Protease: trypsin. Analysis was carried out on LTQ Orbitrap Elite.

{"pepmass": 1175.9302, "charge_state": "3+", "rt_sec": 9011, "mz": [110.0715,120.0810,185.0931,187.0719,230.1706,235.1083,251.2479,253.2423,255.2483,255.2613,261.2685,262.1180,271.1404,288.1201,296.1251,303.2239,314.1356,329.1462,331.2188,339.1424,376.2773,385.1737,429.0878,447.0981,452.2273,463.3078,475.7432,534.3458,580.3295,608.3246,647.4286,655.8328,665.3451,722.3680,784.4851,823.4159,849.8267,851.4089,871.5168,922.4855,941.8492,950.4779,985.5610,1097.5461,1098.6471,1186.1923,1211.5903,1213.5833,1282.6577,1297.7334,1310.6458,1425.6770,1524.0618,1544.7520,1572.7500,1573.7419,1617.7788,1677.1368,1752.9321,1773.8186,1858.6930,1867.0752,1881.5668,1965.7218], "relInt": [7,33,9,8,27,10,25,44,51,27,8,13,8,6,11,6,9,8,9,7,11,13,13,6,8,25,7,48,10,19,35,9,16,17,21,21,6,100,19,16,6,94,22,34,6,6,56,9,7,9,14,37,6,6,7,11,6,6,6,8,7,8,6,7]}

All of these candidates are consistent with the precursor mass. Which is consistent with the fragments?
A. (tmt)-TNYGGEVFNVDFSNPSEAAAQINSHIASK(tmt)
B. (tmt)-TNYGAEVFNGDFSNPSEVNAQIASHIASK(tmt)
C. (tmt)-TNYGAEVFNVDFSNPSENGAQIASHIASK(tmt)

Answer: A ((tmt)-TNYGGEVFNVDFSNPSEAAAQINSHIASK(tmt)).

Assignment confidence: 99%
Identified fragments: imm H = 110.0715, imm F = 120.0810, internal PS = 185.0931, internal GE = 187.0719, cleaved tag = 230.1706, internal FS = 235.1083, internal FN = 262.1180, internal AAQ = 271.1404, internal SEA = 288.1201, internal PSE-H2O = 296.1251, a1 = 303.2239, internal PSE = 314.1356, internal NVD = 329.1462, b1 = 331.2188, internal NSH = 339.1424, y1 = 376.2773, internal PSEA = 385.1737, internal INSH = 452.2273, y2 = 463.3078, y3 = 534.3458, a3 = 580.3295, b3 = 608.3246, y4 = 647.4286, b4 = 665.3451, b5 = 722.3680, y5 = 784.4851, a6 = 823.4159, b6 = 851.4089, y6 = 871.5168, a7 = 922.4855, b7 = 950.4779, y7 = 985.5610, b8 = 1097.5461, y8 = 1098.6471, b9 = 1211.5903, a10 = 1282.6577, y10 = 1297.7334, b10 = 1310.6458, b11 = 1425.6770, a12 = 1544.7520, b12 = 1572.7500, b12 M+1 = 1573.7419, y15 = 1752.9321, b14 = 1773.8186